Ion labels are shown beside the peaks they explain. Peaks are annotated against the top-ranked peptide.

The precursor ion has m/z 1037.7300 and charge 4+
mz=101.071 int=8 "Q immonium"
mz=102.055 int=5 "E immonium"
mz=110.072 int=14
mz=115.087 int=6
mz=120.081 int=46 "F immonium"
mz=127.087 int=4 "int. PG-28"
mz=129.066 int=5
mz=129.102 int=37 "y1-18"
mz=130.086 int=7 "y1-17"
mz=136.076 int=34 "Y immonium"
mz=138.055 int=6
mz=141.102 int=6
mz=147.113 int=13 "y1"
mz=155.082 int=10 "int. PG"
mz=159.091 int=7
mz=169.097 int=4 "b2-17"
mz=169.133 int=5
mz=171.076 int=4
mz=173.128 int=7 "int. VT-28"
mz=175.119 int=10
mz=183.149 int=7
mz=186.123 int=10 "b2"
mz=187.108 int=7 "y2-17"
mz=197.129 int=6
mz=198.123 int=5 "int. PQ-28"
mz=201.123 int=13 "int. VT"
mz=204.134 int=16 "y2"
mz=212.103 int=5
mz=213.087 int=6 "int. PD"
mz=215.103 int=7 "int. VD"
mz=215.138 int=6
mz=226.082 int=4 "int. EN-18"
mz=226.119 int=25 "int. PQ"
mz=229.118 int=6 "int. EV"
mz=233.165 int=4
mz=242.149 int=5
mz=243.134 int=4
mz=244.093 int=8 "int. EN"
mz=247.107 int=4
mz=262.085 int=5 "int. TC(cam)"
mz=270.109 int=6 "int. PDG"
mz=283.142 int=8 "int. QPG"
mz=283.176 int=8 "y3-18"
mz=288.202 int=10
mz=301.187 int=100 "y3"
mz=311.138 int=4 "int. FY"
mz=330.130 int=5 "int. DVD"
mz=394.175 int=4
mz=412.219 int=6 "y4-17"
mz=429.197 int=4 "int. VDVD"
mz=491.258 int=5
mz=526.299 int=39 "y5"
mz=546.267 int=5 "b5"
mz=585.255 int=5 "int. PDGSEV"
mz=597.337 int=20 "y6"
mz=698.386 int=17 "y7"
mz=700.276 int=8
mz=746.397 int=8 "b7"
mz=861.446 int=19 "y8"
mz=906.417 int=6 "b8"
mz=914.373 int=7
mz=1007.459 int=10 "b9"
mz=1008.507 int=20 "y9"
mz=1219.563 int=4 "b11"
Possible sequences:
1. GKVTC(cam)TVC(cam)TPDGSEVDVDVVENEDGTFDIFYTAPQPGK via the M+1 peak [probable]
Chemical formula: C178H272N44O66S2 | Calculated mass: 4145.8722 Da | Intensity explained: 80% | Species: Homo sapiens

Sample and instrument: Sample source (organism): Homo sapiens. Experimental condition: material: fibroblast cells; treatment: interleukin 1-beta; extract: nuclear protein fraction; method: data-dependent LC-MS/MS, Q Exactive, label-free. Protein digestion was performed with trypsin. Which fragmentation method? HCD.